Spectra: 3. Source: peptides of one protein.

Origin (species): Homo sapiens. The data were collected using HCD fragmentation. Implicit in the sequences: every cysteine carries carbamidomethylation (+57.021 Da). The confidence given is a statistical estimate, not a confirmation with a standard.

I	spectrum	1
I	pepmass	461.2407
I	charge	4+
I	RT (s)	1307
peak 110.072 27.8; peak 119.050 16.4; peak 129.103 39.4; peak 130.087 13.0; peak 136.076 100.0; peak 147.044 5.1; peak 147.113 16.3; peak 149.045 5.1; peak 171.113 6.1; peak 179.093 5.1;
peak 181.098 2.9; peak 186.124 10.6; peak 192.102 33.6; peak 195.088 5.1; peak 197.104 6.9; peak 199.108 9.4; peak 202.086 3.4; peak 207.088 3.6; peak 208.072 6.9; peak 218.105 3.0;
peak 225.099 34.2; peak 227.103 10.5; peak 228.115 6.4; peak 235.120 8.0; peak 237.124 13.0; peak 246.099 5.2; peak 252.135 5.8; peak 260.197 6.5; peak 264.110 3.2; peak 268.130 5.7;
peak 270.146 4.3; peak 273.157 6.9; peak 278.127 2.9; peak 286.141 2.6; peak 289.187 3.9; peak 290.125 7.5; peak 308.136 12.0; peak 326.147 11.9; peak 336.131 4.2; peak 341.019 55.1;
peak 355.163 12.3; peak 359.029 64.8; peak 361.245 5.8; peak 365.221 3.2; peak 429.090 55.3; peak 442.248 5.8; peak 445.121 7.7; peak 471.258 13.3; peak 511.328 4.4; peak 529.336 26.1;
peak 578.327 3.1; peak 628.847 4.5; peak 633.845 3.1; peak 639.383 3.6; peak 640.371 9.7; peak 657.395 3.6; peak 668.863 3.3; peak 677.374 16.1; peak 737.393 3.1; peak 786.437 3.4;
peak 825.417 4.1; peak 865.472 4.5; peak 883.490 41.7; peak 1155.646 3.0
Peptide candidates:
1. YTSHPTSGKPEQPATLK - confident
Annotation: imm. H at 110.072, y1-H2O at 129.103, y1-NH3 at 130.087, imm. Y at 136.076, y1 at 147.113, a2 at 237.124, int PAT-H2O at 252.135, y2 at 260.197, int PTS-H2O at 268.130, int PAT at 270.146, int SGK at 273.157, int PTS at 286.141, int TSH-H2O at 308.136, int TSH at 326.147, int PEQ at 355.163, y3 at 361.245, y8++ at 442.248, int PTSGK at 471.258, y5-H2O at 511.328, y5 at 529.336, y11++ at 578.327, y12++ at 628.847, y6-H2O at 639.383, y6-NH3 at 640.371, y6 at 657.395, y13-NH3++ at 668.863, y13++ at 677.374, y14-NH3++ at 737.393, y7 at 786.437, y8-H2O at 865.472, y8 at 883.490, y11 at 1155.646

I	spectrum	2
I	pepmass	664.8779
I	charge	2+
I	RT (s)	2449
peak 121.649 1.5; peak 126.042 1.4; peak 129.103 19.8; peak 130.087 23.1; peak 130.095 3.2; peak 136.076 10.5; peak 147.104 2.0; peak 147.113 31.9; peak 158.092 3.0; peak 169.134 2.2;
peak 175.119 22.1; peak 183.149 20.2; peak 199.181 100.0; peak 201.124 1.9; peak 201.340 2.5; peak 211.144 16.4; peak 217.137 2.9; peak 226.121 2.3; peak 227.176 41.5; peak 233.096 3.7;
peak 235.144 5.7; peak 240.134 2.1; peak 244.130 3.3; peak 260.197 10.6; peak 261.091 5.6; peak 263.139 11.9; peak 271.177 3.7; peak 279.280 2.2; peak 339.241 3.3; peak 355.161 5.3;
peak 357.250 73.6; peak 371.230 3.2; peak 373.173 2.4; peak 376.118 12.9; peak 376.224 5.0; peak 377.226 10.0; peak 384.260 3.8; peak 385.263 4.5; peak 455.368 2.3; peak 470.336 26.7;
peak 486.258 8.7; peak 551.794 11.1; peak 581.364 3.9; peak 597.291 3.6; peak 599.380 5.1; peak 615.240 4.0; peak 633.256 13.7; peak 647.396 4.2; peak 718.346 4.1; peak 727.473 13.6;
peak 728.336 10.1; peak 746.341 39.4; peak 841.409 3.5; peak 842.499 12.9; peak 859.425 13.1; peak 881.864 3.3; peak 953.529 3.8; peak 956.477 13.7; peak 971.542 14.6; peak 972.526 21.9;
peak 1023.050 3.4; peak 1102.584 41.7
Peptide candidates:
1. LIMEDKEIPIK - confident
Annotation: y1-H2O at 129.103, y1-NH3 at 130.087, y1 at 147.113, int IP-CO at 183.149, a2 at 199.181, int IP at 211.144, b2 at 227.176, int ME-CO at 233.096, int DK at 244.130, y2 at 260.197, int ME at 261.091, y3-H2O at 339.241, int EDK-H2O at 355.161, y3 at 357.250, int KEI at 371.230, int EDK at 373.173, int MED at 376.118, y4 at 470.336, int DKEI at 486.258, y9++ at 551.794, y5-H2O at 581.364, y5 at 599.380, y6 at 727.473, b7-H2O at 841.409, y7 at 842.499, b7 at 859.425, y8-H2O at 953.529, y8 at 971.542, y9 at 1102.584

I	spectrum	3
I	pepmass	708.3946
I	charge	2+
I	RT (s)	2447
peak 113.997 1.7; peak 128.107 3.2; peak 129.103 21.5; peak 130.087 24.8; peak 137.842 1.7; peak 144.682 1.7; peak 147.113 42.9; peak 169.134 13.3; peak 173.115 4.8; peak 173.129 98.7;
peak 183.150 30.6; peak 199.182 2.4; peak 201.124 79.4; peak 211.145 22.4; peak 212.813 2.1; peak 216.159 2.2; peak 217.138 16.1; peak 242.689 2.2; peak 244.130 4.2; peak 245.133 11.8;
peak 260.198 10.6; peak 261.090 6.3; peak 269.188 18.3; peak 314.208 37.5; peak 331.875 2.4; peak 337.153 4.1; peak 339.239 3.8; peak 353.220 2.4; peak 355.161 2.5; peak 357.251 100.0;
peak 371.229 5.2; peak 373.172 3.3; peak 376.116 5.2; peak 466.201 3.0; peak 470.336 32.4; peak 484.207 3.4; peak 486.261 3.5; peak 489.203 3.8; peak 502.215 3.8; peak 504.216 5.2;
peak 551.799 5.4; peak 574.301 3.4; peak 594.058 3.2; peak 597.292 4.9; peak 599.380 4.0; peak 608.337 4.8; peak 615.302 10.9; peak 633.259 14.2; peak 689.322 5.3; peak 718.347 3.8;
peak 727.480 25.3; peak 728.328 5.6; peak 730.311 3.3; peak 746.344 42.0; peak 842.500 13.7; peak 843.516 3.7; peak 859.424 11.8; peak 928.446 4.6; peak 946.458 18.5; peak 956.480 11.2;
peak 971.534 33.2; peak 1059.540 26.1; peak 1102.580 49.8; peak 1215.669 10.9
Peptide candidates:
1. SLIMEDKEIPIK - confident
Annotation: y1-H2O at 129.103, y1-NH3 at 130.087, y1 at 147.113, a2 at 173.129, int IP-CO at 183.150, b2 at 201.124, int IP at 211.145, int IM-CO at 217.138, int DK at 244.130, int IM at 245.133, y2 at 260.198, int ME at 261.090, b3 at 314.208, y3-H2O at 339.239, int KEI-H2O at 353.220, int EDK-H2O at 355.161, y3 at 357.251, int KEI at 371.229, int EDK at 373.172, int MED at 376.116, y4 at 470.336, int DKEI at 486.261, int IMED at 489.203, int EDKE at 502.215, int MEDK at 504.216, y9++ at 551.799, y5 at 599.380, y10++ at 608.337, b6 at 689.322, y6 at 727.480, y7 at 842.500, b8-H2O at 928.446, b8 at 946.458, y8 at 971.534, b9 at 1059.540, y9 at 1102.580, y10 at 1215.669

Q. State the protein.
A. E3 ubiquitin-protein ligase SH3RF2 (SH3RF2, Q8TEC5).

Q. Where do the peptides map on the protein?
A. SLIMEDKEIPIK (599-610), LIMEDKEIPIK (600-610), YTSHPTSGKPEQPATLK (656-672).

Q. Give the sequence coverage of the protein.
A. 29/729 residues (4%).